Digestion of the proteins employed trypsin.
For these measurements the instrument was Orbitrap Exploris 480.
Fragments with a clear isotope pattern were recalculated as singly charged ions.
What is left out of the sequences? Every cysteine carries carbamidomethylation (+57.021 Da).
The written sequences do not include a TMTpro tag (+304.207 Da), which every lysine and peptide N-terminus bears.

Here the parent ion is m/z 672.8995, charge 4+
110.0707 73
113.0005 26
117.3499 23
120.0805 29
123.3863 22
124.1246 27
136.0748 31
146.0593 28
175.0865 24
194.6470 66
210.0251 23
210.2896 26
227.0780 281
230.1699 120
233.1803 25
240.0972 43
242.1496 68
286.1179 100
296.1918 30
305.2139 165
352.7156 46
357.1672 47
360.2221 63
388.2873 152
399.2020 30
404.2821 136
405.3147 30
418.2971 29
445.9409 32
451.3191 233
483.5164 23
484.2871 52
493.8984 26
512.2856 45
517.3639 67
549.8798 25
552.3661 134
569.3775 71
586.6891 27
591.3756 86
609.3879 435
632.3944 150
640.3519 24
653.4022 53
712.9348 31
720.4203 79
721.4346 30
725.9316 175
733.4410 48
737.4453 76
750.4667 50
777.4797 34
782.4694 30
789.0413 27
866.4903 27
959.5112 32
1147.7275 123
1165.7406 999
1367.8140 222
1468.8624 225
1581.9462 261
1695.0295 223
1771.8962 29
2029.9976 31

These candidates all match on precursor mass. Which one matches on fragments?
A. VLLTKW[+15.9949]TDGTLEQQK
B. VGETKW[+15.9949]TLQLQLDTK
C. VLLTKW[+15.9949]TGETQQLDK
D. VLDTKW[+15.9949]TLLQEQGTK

Candidate D. Series b and y, matched ions: 4 for A, 3 for B, 3 for C and 14 for D.

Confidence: 90%
Marked peaks: 242.1496 [int LQ]; 296.1918 [y3-H2O^2]; 305.2139 [cleaved tag]; 360.2221 [y4-H2O^2]; 404.2821 [b1]; 451.3191 [y1]; 517.3639 [b2]; 552.3661 [y2]; 591.3756 [y3-H2O]; 609.3879 [y3]; 632.3944 [b3]; 720.4203 [y4-NH3]; 725.9316 [b7-H2O^2]; 733.4410 [b4]; 737.4453 [y4]; 782.4694 [b8-H2O^2]; 866.4903 [y5]; 1147.7275 [b5-H2O]; 1165.7406 [b5]; 1367.8140 [b6]; 1468.8624 [b7]; 1581.9462 [b8]; 1695.0295 [b9]